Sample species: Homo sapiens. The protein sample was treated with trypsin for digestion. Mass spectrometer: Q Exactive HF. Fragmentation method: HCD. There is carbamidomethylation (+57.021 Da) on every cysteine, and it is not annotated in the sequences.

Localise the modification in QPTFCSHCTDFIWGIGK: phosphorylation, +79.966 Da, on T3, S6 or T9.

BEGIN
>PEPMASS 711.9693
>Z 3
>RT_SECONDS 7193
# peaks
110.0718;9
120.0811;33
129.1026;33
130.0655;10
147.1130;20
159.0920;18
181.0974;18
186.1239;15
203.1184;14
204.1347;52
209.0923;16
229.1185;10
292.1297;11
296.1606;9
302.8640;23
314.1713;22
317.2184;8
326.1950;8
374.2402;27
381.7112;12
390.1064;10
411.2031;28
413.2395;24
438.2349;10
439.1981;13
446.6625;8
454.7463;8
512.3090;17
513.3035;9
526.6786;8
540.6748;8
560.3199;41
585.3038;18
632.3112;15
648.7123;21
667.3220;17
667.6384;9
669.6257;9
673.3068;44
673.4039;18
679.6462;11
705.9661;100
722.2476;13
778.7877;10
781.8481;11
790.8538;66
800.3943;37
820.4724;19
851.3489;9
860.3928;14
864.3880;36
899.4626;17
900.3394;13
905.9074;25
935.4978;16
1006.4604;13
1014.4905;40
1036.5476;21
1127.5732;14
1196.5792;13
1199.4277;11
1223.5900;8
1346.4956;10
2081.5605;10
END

y13++ at 790.8538 and y14++ at 864.3880 can be matched with the modification on T3, but not with it on S6. The site that agrees with y13++ at 790.8538, y14++ at 864.3880 and y9 at 1036.5476 is T3 and not T9. So it is T3: QPT[Phospho]FCSHCTDFIWGIGK.

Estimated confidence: 98%
Explained peaks: 110.0718 (immonium H) | 120.0811 (immonium F) | 129.1026 (y1-H2O) | 147.1130 (y1) | 159.0920 (immonium W) | 186.1239 (y2-H2O) | 204.1347 (y2) | 209.0923 (b2-NH3) | 317.2184 (y3) | 374.2402 (y4) | 390.1064 (b3-NH3) | 540.6748 (b8-H2O++) | 560.3199 (y5) | 648.7123 (b10-H2O++) | 667.3220 (y11++) | 673.4039 (y6) | 705.9661 (prec-H2O+++) | 722.2476 (b11-H2O++) | 778.7877 (b12-H2O++) | 781.8481 (y13-H2O++) | 790.8538 (y13++) | 820.4724 (y7) | 864.3880 (y14++) | 900.3394 (b14-H2O++) | 905.9074 (y15-H3PO4++) | 935.4978 (y8) | 1036.5476 (y9) | 1196.5792 (y10)